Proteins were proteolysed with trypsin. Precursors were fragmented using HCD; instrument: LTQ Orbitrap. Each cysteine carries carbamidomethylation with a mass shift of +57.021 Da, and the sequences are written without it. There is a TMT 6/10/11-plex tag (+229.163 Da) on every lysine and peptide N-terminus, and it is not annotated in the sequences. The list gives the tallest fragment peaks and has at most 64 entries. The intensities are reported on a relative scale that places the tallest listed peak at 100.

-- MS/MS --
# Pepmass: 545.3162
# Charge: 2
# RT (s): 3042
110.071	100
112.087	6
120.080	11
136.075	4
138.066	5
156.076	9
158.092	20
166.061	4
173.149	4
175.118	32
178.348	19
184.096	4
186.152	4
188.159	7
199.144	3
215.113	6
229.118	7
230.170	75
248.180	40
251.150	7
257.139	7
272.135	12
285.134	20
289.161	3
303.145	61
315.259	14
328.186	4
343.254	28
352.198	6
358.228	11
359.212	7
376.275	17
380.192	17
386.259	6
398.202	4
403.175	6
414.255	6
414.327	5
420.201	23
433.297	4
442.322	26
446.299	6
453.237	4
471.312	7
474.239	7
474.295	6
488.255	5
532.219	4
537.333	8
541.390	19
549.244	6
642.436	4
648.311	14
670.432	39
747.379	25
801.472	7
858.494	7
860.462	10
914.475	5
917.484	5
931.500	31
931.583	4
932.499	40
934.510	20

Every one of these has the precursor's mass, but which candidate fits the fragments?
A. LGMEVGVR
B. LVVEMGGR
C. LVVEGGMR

Option B.

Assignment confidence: near certain, 99%
Ions assigned: y1 = 175.118 | y3 = 289.161 | y4 = 420.201 | y5 = 549.244 | y6 = 648.311 | y7 = 747.379 | b1 = 343.254 | b2 = 442.322 | b3 = 541.390 | b4 = 670.432 | b5 = 801.472 | b6 = 858.494 | y1-NH3 = 158.092 | y2-NH3 = 215.113 | y3-NH3 = 272.135 | y4-NH3 = 403.175 | y5-NH3 = 532.219 | a1 = 315.259 | a2 = 414.327 | a4 = 642.436 | VVE internal = 328.186 | imm(R-NH3) = 112.087 | cleaved tag = 230.170